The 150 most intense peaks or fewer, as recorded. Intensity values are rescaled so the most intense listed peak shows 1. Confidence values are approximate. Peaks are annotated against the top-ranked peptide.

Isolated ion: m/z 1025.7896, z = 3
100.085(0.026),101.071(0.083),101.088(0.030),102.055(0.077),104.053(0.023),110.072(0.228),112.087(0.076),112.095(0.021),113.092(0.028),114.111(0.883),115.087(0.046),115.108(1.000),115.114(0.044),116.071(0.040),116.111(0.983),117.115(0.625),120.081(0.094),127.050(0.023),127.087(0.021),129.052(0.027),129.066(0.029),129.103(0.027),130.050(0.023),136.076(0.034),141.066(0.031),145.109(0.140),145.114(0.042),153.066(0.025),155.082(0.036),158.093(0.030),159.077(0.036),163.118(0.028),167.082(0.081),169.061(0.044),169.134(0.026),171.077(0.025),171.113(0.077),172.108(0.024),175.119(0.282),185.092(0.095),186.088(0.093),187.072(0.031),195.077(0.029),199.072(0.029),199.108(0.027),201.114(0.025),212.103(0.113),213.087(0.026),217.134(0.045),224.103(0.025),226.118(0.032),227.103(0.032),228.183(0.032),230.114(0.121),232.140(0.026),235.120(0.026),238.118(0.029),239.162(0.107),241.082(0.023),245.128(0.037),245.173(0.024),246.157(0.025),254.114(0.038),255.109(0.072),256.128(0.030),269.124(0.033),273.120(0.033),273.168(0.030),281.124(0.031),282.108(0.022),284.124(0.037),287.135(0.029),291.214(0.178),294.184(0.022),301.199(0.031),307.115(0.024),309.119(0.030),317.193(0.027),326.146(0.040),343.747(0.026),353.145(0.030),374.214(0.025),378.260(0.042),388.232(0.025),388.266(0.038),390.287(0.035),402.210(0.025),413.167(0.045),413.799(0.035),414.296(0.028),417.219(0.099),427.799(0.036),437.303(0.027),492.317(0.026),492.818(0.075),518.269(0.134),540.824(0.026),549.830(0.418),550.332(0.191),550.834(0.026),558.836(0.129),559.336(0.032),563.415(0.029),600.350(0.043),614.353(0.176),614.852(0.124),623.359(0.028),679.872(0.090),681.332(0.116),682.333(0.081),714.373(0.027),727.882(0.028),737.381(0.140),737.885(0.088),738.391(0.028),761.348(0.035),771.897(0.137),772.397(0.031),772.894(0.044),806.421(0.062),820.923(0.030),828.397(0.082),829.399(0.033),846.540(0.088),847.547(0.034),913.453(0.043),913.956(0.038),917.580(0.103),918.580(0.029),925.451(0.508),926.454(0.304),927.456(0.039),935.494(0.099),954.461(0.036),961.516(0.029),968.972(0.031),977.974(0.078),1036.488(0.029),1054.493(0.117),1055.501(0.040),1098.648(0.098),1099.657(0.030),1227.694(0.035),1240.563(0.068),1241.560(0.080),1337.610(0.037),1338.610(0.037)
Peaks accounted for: {"175.119": "y1", "232.140": "y2", "417.219": "y4", "518.269": "y5", "681.332": "y6", "828.397": "y7", "925.451": "y8", "1054.493": "y9", "1240.563": "y11", "1337.610": "y12", "414.296": "b2", "343.747": "b3^2", "158.093": "y1-17", "1036.488": "y9-18", "378.260": "b4-98^2", "427.799": "b5-98^2", "492.317": "b6-98^2", "1098.648": "b7-98", "549.830": "b7-98^2", "1227.694": "b8-98", "614.353": "b8-98^2", "679.872": "b9-98^2", "737.381": "b10-98^2", "127.087": "int(PG-28)", "141.066": "int(TG-18)", "155.082": "int(PG)", "159.077": "int(TG)", "169.061": "int(GE-18)", "186.088": "int(GQ)", "187.072": "int(GE)", "199.108": "int(EP-28)", "217.134": "int(PF-28)", "227.103": "int(EP)", "245.128": "int(PF)", "269.124": "int(TGQ-18)", "284.124": "int(PGE)", "287.135": "int(TGQ)", "413.167": "int(PGEE)", "101.071": "immonium Q", "102.055": "immonium E", "104.053": "immonium M", "112.087": "immonium R-17", "120.081": "immonium F", "136.076": "immonium Y", "145.109": "cleaved tag", "114.111": "reporter ion", "115.108": "reporter ion", "115.114": "reporter ion", "116.111": "reporter ion", "117.115": "reporter ion", "550.332": "b7-98^2 M+1", "550.834": "b7-98^2 M+2", "614.852": "b8-98^2 M+1", "682.333": "y6 M+1", "737.885": "b10-98^2 M+1", "738.391": "b10-98^2 M+2", "829.399": "y7 M+1", "926.454": "y8 M+1", "927.456": "y8 M+2", "1055.501": "y9 M+1", "1099.657": "b7-98 M+1", "1241.560": "y11 M+1", "1338.610": "y12 M+1"}
Proposed peptide: [iTRAQ4plex]-RLK[iTRAQ4plex]S[Phospho]VEDEMDS[Phospho]PGEEPFYTGQGR, 0.99
Mods: an iTRAQ 4-plex tag on the N-terminus, an iTRAQ 4-plex tag on K3, phosphorylation on S4 and phosphorylation on S11
Calculated monoisotopic mass: 3074.3337 Da
Mass error: +4.3 ppm
Backbone bonds with an ion: 12 of 22
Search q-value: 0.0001
Organism: Mus musculus
Precursor neutral mass: 3074.347 Da

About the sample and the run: The sample originates from Mus musculus. Sample conditions: material: primary astrocytes; extract: singly phosphorylated peptides; fraction: 2. Peptides were generated by digestion with trypsin. Which instrument? Q Exactive.